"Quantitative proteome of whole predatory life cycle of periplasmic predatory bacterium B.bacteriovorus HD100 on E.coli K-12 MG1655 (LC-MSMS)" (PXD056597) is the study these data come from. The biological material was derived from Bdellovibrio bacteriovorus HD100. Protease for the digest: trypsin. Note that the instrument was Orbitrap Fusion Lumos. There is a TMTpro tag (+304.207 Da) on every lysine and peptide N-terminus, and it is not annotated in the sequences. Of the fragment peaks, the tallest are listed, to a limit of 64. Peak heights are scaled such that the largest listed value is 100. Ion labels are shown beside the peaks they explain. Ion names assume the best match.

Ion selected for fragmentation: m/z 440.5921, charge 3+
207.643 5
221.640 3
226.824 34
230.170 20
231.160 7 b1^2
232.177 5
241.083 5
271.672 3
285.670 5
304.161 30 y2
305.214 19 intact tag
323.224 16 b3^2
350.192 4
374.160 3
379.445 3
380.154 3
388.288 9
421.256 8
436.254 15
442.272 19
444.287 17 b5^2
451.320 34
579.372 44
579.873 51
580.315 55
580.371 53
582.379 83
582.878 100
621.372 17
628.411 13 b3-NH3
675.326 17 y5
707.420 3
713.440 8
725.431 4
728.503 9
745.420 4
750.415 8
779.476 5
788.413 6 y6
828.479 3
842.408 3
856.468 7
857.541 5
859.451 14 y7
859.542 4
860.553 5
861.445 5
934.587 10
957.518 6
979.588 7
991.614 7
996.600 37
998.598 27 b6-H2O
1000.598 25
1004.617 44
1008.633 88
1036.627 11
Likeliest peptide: RALLEEER (highly likely)
Formula: C50[13C]7H99N15[15N]2O18
Calculated monoisotopic mass: 1318.7530 Da
Explained intensity: 16%
Organism: Bdellovibrio bacteriovorus
Neutral mass: 1318.754 Da